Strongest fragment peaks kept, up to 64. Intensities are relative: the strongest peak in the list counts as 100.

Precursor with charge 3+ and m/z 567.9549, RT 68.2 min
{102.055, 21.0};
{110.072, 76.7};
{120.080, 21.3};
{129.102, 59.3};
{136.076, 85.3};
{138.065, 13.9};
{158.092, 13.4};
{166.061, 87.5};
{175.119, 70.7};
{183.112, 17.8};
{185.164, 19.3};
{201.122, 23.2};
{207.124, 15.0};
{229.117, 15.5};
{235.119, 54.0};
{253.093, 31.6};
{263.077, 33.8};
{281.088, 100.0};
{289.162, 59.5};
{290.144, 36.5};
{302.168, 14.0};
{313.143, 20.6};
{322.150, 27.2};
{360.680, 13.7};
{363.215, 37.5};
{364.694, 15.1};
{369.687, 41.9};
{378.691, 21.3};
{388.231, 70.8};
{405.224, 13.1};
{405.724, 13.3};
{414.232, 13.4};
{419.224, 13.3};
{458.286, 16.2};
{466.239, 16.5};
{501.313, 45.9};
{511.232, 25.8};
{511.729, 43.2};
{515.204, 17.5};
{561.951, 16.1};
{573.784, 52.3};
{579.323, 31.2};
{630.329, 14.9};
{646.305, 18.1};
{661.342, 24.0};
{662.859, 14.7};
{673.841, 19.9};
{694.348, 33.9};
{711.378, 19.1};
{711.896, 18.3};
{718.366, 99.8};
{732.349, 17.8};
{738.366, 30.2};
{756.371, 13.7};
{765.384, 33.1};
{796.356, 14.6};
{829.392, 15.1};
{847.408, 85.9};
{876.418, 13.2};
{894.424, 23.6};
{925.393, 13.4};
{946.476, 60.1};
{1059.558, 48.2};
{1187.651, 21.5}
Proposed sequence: (+27.99)-HDPHKLVEGC(+57.02)LVGGR, 0.90
Mods: formylation on the N-terminus and carbamidomethylation on C10 | Molecular formula: C72H116N24O22S | Theoretical neutral mass: 1700.8417 Da | Error: +0.7 ppm | Cleavages seen: 13 of 14 | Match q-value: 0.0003 | Protein match: NADH dehydrogenase [ubiquinone] flavoprotein 1, mitochondrial (Ndufv1, Q91YT0)
Interpreted peaks:
{102.055, 21.0} E immonium;
{110.072, 76.7} H immonium;
{120.080, 21.3} ?;
{129.102, 59.3} ?;
{136.076, 85.3} ?;
{138.065, 13.9} a1;
{158.092, 13.4} y1-NH3;
{166.061, 87.5} b1;
{175.119, 70.7} y1;
{183.112, 17.8} ?;
{185.164, 19.3} ?;
{201.122, 23.2} int. VE-CO;
{207.124, 15.0} int. PH-CO;
{229.117, 15.5} int. VE;
{235.119, 54.0} int. PH;
{253.093, 31.6} a2;
{263.077, 33.8} b2-H2O;
{281.088, 100.0} b2;
{289.162, 59.5} y3;
{290.144, 36.5} ?;
{302.168, 14.0} ?;
{313.143, 20.6} b5-H2O^2;
{322.150, 27.2} b5^2;
{360.680, 13.7} ?;
{363.215, 37.5} int. PHK;
{364.694, 15.1} ?;
{369.687, 41.9} b6-H2O^2;
{378.691, 21.3} b6^2;
{388.231, 70.8} y4;
{405.224, 13.1} ?;
{405.724, 13.3} ?;
{414.232, 13.4} ?;
{419.224, 13.3} b7-H2O^2;
{458.286, 16.2} ?;
{466.239, 16.5} ?;
{501.313, 45.9} y5;
{511.232, 25.8} ?;
{511.729, 43.2} ?;
{515.204, 17.5} b4;
{561.951, 16.1} p-H2O^3;
{573.784, 52.3} ?;
{579.323, 31.2} ?;
{630.329, 14.9} ?;
{646.305, 18.1} ?;
{661.342, 24.0} y6;
{662.859, 14.7} y12^2;
{673.841, 19.9} ?;
{694.348, 33.9} ?;
{711.378, 19.1} y13^2;
{711.896, 18.3} ?;
{718.366, 99.8} y7;
{732.349, 17.8} ?;
{738.366, 30.2} b6-H2O;
{756.371, 13.7} b6;
{765.384, 33.1} ?;
{796.356, 14.6} ?;
{829.392, 15.1} y8-H2O;
{847.408, 85.9} y8;
{876.418, 13.2} ?;
{894.424, 23.6} ?;
{925.393, 13.4} ?;
{946.476, 60.1} y9;
{1059.558, 48.2} y10;
{1187.651, 21.5} y11

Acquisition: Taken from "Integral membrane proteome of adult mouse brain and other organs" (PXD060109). The sample under study is from Mus musculus. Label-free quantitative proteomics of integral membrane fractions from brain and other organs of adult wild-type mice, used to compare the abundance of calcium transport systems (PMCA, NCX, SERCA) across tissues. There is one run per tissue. Proteolysis: trypsin.